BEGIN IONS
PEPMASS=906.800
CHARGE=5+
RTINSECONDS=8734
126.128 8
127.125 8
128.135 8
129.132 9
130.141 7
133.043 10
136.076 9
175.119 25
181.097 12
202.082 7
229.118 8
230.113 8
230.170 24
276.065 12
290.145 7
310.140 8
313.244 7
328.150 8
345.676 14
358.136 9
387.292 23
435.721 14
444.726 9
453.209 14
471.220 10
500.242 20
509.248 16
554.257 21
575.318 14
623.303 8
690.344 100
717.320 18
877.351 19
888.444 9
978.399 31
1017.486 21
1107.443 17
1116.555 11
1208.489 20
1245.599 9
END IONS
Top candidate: C[Carbamidomethyl]KKC[Carbamidomethyl]DPTEVELDNQIVTATQSNIC[Carbamidomethyl]DEDSATETC[Carbamidomethyl]YTYDR
Probability correct: 60%
Measured neutral mass: 4528.964 Da
Peak identities: 133.04 = a1; 136.08 = immonium Y; 175.12 = y1; 290.15 = y2; 310.14 = int. PTE-18; 328.15 = int. PTE; 358.14 = int. DNQ; 453.21 = y3; 471.22 = int. LDNQ; 554.26 = y4; 717.32 = y5; 877.35 = y6; 978.40 = y7; 1107.44 = y8; 1208.49 = y9

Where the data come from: Derived from Homo sapiens. Note that fragmentation was by HCD.